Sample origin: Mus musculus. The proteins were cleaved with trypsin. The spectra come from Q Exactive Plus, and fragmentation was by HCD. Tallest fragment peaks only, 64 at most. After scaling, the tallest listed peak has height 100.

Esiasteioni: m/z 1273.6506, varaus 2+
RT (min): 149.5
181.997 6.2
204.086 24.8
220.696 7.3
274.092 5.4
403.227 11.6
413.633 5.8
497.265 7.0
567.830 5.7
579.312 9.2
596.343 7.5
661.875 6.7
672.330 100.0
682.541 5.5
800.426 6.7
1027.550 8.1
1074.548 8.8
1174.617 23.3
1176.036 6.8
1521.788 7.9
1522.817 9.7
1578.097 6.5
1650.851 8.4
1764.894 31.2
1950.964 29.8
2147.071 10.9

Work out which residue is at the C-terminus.
Arginine, i.e. R.

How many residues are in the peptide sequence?
Residues: 22.

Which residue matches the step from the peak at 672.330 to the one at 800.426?
It works out to 128.096, which fits lysine (K) (residue mass 128.095).

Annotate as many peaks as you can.
y3: 403.227
b5: 497.265
b6-NH3: 579.312
b6: 596.343
y6: 672.330
y7: 800.426
y9: 1027.550
y10: 1174.617
y13: 1521.788
y14: 1650.851
y15: 1764.894
y16: 1950.964
y18: 2147.071

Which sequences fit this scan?
ATLNPVWNETFVFNLKPGDVER
Confidence: 99%